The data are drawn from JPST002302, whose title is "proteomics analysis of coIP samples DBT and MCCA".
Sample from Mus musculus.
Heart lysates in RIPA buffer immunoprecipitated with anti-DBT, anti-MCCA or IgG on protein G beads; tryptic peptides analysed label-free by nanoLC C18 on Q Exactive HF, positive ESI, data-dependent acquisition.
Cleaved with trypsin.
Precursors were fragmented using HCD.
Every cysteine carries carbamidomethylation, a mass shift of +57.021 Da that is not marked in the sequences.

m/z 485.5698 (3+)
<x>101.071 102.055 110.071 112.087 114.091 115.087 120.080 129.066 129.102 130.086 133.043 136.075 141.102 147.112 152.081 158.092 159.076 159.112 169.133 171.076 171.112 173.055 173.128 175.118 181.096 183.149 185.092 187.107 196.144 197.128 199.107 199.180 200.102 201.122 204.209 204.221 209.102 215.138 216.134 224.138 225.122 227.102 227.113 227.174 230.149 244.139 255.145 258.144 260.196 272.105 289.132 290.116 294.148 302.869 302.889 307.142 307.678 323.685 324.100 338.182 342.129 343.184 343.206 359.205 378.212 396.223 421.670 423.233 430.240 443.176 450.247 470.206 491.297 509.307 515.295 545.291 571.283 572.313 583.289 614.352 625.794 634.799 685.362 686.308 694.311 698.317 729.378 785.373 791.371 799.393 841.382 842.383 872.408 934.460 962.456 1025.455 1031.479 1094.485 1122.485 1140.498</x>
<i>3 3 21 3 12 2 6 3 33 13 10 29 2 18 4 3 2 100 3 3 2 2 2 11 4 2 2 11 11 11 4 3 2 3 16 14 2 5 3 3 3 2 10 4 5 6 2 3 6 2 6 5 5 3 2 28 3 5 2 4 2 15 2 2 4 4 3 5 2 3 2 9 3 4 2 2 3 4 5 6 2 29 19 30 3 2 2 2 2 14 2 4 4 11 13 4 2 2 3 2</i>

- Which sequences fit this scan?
    SVSRPTEDLYCK - 0.99

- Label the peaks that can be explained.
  [(147.112, "y1"), (307.142, "y2"), (470.206, "y3"), (583.289, "y4"), (698.317, "y5"), (1025.455, "y8"), (634.799, "y10++"), (187.107, "b2"), (430.240, "b4"), (872.408, "b8"), (129.102, "y1-H2O"), (130.086, "y1-NH3"), (289.132, "y2-H2O"), (290.116, "y2-NH3"), (625.794, "y10-H2O++"), (255.145, "b5-H2O++"), (159.112, "a2"), (343.206, "int. VSR"), (443.176, "int. PTED"), (102.055, "imm(E)"), (112.087, "imm(R-NH3)"), (133.043, "imm(C(cam))"), (136.075, "imm(Y)")]

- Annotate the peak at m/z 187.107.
  The ion b2 gives the peak at m/z 187.107; it corresponds to the first 2 residues (SV), charge 1+.

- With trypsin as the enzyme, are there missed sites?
  Zero.